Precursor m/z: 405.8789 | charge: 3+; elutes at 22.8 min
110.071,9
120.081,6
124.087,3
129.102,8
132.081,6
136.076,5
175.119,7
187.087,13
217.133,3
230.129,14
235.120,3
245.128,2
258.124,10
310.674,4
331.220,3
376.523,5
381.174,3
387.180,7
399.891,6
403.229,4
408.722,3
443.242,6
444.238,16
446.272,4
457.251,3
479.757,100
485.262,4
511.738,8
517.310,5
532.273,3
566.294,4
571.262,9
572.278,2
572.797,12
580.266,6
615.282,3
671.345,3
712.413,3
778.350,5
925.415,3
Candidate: AWAAQVEERR
Confidence in the match: firm, 99%
Monoisotopic mass: 1214.6156 Da | Backbone bonds with an ion: 6 of 9 | Measured neutral mass: 1214.615 Da | Residues the ladder does not order: Q5-E8
Explained peaks: 175.119 y1 | 331.220 y2 | 408.722 y6²⁺ | 444.238 y7²⁺ | 479.757 y8²⁺ | 572.797 y9²⁺ | 258.124 b2 | 572.278 y4-NH3 | 671.345 y5-NH3 | 230.129 a2

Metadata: Conditions of this sample: run type: standard. The fragments were produced by HCD. The peptides are synthetic standards.